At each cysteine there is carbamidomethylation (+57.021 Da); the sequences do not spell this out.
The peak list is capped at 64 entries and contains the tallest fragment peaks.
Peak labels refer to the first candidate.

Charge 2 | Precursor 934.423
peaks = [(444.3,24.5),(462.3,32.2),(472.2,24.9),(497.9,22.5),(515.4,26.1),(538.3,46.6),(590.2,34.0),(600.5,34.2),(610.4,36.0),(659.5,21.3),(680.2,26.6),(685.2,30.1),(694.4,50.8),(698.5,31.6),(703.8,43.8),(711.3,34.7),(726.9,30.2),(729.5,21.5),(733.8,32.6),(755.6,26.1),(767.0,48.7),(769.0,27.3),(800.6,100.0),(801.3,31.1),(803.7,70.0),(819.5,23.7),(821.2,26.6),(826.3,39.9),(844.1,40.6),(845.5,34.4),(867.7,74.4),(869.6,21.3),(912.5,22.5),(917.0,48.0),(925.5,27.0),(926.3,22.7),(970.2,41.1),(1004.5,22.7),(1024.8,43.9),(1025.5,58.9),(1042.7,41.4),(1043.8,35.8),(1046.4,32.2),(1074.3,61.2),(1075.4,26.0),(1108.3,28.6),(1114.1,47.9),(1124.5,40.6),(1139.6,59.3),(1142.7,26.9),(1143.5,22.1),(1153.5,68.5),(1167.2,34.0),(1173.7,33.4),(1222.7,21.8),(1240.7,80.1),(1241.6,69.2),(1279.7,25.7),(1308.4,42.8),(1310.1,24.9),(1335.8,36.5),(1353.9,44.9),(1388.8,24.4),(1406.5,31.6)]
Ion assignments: 462.3 y4, 590.2 y5, 800.6 y7, 1024.8 y9, 1139.6 y10, 1240.7 y11, 1353.9 y12, 515.4 b5, 729.5 b7, 444.3 y4-H2O, 869.6 y8-H3PO4, 1142.7 y11-H3PO4, 1222.7 y11-H2O, 610.4 b6-H2O, 1388.8 b13-H2O, 925.5 precursor-H2O^2, 1143.5 y11-H3PO4 13C, 1241.6 y11 13C
First choice: SNAELLTDGS[Phospho]PLQESAR
Match probability: 99%
Mods: phosphorylation on S10
Bonds covered: 7 of 16
Observed mass: 1866.831 Da
Order not fixed by the main ion series: S1-L5, G9-S10, P11-L12, E14-R17

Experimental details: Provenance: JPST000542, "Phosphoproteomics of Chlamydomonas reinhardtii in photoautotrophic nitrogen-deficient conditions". Conditions of this sample: organism: Chlamydomonas reinhardtii; material: cells; genotype: tar1-1 mutant; medium: photoautotrophic, nitrogen-deficient, air with 5% CO2. Protease used: trypsin. Which instrument? LTQ Orbitrap. The fragment scans are low resolution (about ±0.5 m/z).